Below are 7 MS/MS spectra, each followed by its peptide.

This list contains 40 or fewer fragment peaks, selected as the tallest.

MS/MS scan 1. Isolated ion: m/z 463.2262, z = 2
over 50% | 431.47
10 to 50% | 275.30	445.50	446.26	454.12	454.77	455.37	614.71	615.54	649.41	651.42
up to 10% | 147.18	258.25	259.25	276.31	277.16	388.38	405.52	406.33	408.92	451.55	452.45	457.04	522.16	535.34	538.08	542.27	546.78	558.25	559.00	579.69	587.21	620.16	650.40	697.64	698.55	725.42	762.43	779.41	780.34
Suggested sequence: M[Oxidation]ENFLQK (confidence 99%)
PTMs: oxidation on M1
Chemical formula: C40H64N10O13S
Precursor error: +0.4 ppm
Share of listed intensity explained: 28%
Matched peaks: 147.18 (y1), 258.25 (y2-NH3), 275.30 (y2), 277.16 (b2), 388.38 (y3), 454.12 (prec-H2O++), 535.34 (y4), 538.08 (b4), 649.41 (y5), 650.40 (y5 isotope), 651.42 (b5), 762.43 (b6-NH3), 779.41 (b6)

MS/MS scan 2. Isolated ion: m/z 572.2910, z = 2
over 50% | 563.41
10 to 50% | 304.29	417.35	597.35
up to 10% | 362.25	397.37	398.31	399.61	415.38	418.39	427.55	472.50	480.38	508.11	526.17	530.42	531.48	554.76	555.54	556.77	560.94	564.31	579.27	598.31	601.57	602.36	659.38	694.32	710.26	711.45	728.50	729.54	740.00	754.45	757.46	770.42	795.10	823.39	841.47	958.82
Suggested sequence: QGNDQALIER (confidence 99%)
PTMs: none
Chemical formula: C46H78N16O18
Precursor error: -0.5 ppm
Share of listed intensity explained: 71%
Matched peaks: 304.29 (y2), 398.31 (b4-NH3), 417.35 (y3), 530.42 (y4), 531.48 (y4 isotope), 563.41 (prec-H2O++), 597.35 (b6-NH3), 598.31 (b6-NH3 isotope), 601.57 (y5), 729.54 (y6), 823.39 (b8-NH3)

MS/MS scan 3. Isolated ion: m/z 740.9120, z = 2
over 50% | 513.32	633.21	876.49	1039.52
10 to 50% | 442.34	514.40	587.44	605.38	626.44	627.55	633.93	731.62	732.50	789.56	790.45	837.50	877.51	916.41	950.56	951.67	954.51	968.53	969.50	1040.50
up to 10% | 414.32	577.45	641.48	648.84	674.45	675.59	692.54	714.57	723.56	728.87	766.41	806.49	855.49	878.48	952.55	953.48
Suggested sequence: LASGLYSYLPAGLR (confidence 90%)
PTMs: none
Chemical formula: C69H109N17O19
Precursor error: +0.6 ppm
Share of listed intensity explained: 73%
Matched peaks: 414.32 (a5), 442.34 (b5), 513.32 (y5), 514.40 (y5 isotope), 577.45 (a6), 587.44 (b6-H2O), 605.38 (b6), 626.44 (y6), 627.55 (y6 isotope), 648.84 (y12++), 674.45 (b7-H2O), 692.54 (b7), 789.56 (y7), 790.45 (y7 isotope), 837.50 (b8-H2O), 855.49 (b8), 876.49 (y8), 877.51 (y8 isotope), 950.56 (b9-H2O), 951.67 (b9-H2O isotope), 968.53 (b9), 969.50 (b9 isotope), 1039.52 (y9), 1040.50 (y9 isotope)

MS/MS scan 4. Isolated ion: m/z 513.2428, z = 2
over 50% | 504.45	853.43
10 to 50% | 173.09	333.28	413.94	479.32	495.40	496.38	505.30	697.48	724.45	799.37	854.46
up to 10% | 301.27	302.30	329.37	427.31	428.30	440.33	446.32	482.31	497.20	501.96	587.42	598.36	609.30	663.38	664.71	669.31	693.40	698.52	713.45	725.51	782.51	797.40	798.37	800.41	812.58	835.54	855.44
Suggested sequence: TAEDYLGEK (confidence 99%)
PTMs: none
Chemical formula: C44H68N10O18
Precursor error: -0.3 ppm
Share of listed intensity explained: 59%
Matched peaks: 173.09 (b2), 302.30 (b3), 333.28 (y3), 427.31 (y7++), 446.32 (y4), 504.45 (prec-H2O++), 609.30 (y5), 693.40 (b6), 724.45 (y6), 725.51 (y6 isotope), 835.54 (y7-H2O), 853.43 (y7), 854.46 (y7 isotope)

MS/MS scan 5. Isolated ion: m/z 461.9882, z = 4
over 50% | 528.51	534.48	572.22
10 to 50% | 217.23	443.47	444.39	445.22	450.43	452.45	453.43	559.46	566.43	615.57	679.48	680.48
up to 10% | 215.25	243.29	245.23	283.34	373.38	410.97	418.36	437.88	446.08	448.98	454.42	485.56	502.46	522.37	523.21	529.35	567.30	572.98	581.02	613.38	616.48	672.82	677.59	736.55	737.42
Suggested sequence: MIEQLLNEHHLNPEK (confidence 99%)
PTMs: none
Chemical formula: C80H129N23O25S
Precursor error: -0.7 ppm
Share of listed intensity explained: 33%
Matched peaks: 217.23 (a2), 245.23 (b2), 437.88 (y7++), 448.98 (y11+++), 534.48 (y13+++), 559.46 (y9++), 572.22 (y14+++), 736.55 (y12++)

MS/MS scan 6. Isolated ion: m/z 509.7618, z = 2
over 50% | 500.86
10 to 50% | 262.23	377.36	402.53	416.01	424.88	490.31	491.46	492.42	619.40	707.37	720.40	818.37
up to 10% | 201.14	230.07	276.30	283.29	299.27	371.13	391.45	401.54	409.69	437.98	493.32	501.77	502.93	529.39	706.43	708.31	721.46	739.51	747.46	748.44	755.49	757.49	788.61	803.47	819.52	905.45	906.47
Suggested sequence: LGQTEIDSR (confidence 99%)
PTMs: none
Chemical formula: C41H71N13O17
Precursor error: -0.0 ppm
Share of listed intensity explained: 58%
Matched peaks: 262.23 (y2), 299.27 (b3), 377.36 (y3), 416.01 (y7-H2O++), 424.88 (y7++), 490.31 (y4), 500.86 (prec-H2O++), 529.39 (b5), 619.40 (y5), 720.40 (y6), 721.46 (y6 isotope), 739.51 (b7-H2O), 757.49 (b7), 905.45 (y8)

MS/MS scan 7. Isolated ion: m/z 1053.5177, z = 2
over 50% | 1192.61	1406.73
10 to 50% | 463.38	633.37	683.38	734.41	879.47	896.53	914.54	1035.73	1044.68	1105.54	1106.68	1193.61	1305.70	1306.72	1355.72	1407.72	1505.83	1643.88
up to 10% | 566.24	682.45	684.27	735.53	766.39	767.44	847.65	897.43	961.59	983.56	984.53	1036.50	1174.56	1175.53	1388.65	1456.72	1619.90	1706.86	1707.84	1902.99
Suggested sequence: QGDVSNVTISGSNITGIGSDGK (confidence 99%)
PTMs: none
Chemical formula: C85H144N26O36
Precursor error: -1.3 ppm
Share of listed intensity explained: 86%
Matched peaks: 463.38 (y5), 633.37 (y7), 682.45 (b7-H2O), 683.38 (b7-NH3), 684.27 (b7-NH3 isotope), 734.41 (y8), 735.53 (y8 isotope), 847.65 (y9), 896.53 (b9-H2O), 914.54 (b9), 961.59 (y10), 983.56 (b10-H2O), 1044.68 (prec-H2O++), 1105.54 (y12), 1106.68 (y12 isotope), 1174.56 (y13-H2O), 1192.61 (y13), 1193.61 (y13 isotope), 1305.70 (y14), 1306.72 (y14 isotope), 1355.72 (b14-NH3), 1388.65 (y15-H2O), 1406.73 (y15), 1407.72 (y15 isotope), 1456.72 (b15-NH3), 1505.83 (y16), 1619.90 (y17), 1643.88 (b17), 1706.86 (y18), 1707.84 (y18 isotope)

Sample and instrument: The study covers Bathymodiolus thermophilus and Bathymodiolus azoricus. Sample details: material: gill tissue. The proteins had been digested by trypsin. Fragment masses are of low resolution, good to about 0.5 m/z.